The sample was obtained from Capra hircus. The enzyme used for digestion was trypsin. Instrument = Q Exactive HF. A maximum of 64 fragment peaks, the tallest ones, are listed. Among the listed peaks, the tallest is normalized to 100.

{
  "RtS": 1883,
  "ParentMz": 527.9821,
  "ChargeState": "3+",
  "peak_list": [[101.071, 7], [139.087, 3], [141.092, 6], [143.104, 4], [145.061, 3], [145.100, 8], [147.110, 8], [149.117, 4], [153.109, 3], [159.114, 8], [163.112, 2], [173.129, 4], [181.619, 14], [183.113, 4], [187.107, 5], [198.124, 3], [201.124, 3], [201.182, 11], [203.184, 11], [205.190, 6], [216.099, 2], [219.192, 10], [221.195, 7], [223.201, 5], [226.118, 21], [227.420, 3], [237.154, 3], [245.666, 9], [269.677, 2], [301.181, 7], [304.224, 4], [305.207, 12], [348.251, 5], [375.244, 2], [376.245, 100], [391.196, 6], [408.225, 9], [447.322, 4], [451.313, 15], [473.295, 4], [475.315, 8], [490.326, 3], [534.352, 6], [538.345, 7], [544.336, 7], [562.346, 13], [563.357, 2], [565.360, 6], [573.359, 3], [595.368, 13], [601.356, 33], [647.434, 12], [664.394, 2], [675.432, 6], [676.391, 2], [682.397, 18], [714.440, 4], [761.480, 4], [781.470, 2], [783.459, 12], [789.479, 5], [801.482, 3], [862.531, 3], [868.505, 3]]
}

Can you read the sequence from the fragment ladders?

Converting the precursor at m/z 527.9821 (3+) to neutral mass gives 1580.924 Da.

y series, read from the C-terminus, beginning at water plus a proton (19.018):
y1 451.313: +432.295 = K(+304.21)
y2 538.345: +87.032 = S
y3 595.368: +57.023 = G
y4 682.397: +87.029 = S
y5 781.470: +99.073 = V
y6 868.505: +87.035 = S
MH+ - last y ion: 713.43 = a stretch that the mass alone does not identify

b ions in order from the N-terminus, measured from a proton (1.007):
b1 376.245: +375.238 = A with the terminal +304.21
b2 473.295: +97.050 = P
b3 601.356: +128.061 = Q
b4 714.440: +113.084 = L/I
b5 801.482: +87.042 = S

The match is the peptide (itraq8)-APQLSVSGSK(itraq8). Its calculated mass is 1580.935 Da. The steps do not tell L from I, so the letters chosen there are not shown by the ladders.

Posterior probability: 0.99
Identified fragments:
- 451.313: y1
- 538.345: y2
- 269.677: y2^2
- 595.368: y3
- 682.397: y4
- 781.470: y5
- 868.505: y6
- 376.245: b1
- 473.295: b2
- 601.356: b3
- 714.440: b4
- 801.482: b5
- 664.394: y4-H2O
- 783.459: b5-H2O
- 348.251: a1
- 573.359: a3
- 145.061: int(SG)
- 187.107: int(SV)
- 198.124: int(PQ-CO)
- 226.118: int(PQ)
- 101.071: immonium Q
- 305.207: whole tag